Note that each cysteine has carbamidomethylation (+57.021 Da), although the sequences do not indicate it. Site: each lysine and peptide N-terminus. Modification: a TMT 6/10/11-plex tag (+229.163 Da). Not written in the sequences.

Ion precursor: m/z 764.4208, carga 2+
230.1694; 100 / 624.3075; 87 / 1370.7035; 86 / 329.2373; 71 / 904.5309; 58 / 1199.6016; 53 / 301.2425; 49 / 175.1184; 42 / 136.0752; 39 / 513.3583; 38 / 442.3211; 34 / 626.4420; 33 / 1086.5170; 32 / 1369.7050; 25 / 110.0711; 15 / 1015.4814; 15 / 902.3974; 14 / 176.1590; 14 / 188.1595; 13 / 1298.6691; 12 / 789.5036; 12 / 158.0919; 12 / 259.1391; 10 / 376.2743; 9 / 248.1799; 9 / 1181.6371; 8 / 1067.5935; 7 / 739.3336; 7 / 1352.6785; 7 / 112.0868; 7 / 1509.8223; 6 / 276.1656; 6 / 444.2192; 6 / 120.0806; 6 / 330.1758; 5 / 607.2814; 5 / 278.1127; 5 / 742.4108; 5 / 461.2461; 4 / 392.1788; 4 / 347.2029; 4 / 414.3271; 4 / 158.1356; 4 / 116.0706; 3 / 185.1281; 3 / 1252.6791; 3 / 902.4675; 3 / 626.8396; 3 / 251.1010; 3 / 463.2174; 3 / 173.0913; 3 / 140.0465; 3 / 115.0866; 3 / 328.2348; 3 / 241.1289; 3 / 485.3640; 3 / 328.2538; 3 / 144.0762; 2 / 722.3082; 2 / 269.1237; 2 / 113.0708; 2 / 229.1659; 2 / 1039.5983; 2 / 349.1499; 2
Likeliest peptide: VIALYDYNATR (prob. 99%)
PTMs: only the fixed ones; Elemental formula: C67[13C]4H111N16[15N]O20; Calculated monoisotopic mass: 1526.8296 Da; Share of listed intensity explained: 76%; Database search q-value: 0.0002; Protein match: SH3 domain-containing protein (NEMVEDRAFT_v1g188586, A7SDP5); Residues: 47-57; Taxon: Nematostella vectensis; Neutral mass: 1526.827 Da
Assignments: [(112.0868, "imm(R-NH3)"), (136.0752, "imm(Y)"), (158.0919, "y(1)-NH3"), (173.0913, "internal-AT"), (175.1184, "y(1)"), (185.1281, "internal-IA"), (230.1694, "tag ion"), (259.1391, "y(2)-NH3"), (276.1656, "y(2)"), (278.1127, "internal-YN"), (301.2425, "a(1)"), (329.2373, "b(1)"), (330.1758, "y(3)-NH3"), (347.2029, "y(3)"), (349.1499, "internal-YNA"), (392.1788, "internal-LYD"), (414.3271, "a(2)"), (442.3211, "b(2)"), (444.2192, "y(4)-NH3"), (461.2461, "y(4)"), (463.2174, "internal-ALYD"), (485.3640, "a(3)"), (513.3583, "b(3)"), (607.2814, "y(5)-NH3"), (624.3075, "y(5)"), (626.4420, "b(4)"), (722.3082, "y(6)-NH3"), (739.3336, "y(6)"), (789.5036, "b(5)"), (902.3974, "y(7)"), (904.5309, "b(6)"), (1015.4814, "y(8)"), (1039.5983, "a(7)"), (1067.5935, "b(7)"), (1086.5170, "y(9)"), (1181.6371, "b(8)"), (1199.6016, "y(10)"), (1252.6791, "b(9)")]

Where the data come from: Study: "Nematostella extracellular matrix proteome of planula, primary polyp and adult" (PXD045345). The sample was prepared from Nematostella vectensis. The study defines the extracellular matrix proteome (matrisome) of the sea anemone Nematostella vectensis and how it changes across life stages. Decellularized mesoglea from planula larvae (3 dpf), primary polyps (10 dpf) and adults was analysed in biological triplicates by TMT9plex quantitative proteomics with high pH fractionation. Sample conditions: material: decellularized mesoglea (extracellular matrix). Proteolysis: trypsin. Run on Q Exactive.